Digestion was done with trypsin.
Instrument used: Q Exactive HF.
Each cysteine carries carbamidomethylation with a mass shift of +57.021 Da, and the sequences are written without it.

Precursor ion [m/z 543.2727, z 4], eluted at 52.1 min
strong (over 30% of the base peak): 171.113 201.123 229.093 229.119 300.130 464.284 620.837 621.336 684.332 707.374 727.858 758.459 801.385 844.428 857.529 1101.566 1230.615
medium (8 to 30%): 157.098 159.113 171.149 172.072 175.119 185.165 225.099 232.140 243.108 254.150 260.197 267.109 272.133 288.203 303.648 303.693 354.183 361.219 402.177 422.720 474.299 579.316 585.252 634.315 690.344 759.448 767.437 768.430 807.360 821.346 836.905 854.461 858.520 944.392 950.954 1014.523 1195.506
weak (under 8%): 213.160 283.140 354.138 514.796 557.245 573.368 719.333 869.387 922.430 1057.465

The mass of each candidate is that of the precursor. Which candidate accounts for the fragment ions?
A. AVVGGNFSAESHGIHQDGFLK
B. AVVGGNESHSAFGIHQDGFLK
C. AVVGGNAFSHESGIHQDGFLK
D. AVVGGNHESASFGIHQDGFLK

Choose C, AVVGGNAFSHESGIHQDGFLK. Series b and y, matched ions: 13 for A, 12 for B, 17 for C and 12 for D.

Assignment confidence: confident, 99%
Labelled peaks:
260.197: y2
464.284: y4
579.316: y5
707.374: y6
844.428: y7
422.720: y7++
1014.523: y9
1101.566: y10
1230.615: y11
684.332: y12++
727.858: y13++
801.385: y14++
836.905: y15++
922.430: y17++
950.954: y18++
634.315: y18+++
171.113: b2
690.344: y6-NH3
719.333: y13-NH3++
229.093: internal-GGN
243.108: internal-GNA
300.130: internal-GGNA
354.138: internal-SHE